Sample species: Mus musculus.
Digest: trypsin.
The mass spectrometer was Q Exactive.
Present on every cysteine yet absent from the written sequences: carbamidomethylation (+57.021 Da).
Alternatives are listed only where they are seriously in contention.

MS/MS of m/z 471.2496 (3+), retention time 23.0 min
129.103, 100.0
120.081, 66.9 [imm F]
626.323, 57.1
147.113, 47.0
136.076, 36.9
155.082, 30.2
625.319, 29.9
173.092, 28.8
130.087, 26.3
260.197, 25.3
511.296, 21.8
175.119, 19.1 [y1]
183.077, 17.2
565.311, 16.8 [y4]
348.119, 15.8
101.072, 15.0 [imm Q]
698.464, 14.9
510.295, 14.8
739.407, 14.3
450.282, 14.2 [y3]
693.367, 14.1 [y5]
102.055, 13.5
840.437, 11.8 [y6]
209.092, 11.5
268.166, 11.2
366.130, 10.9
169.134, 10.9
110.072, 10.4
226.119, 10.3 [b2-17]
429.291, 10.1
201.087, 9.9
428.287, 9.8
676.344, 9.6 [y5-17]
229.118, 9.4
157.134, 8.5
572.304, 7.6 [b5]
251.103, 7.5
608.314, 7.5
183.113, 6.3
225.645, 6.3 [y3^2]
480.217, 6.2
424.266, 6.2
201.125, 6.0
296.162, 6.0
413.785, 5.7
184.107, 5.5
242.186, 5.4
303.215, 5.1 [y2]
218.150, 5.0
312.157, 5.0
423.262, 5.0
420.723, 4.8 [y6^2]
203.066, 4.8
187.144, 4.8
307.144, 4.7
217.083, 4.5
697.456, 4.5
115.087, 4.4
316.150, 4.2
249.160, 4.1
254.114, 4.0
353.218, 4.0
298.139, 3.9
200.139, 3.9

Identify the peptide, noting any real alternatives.
NKDTLFQDFKR [0.99]

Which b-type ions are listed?
b5.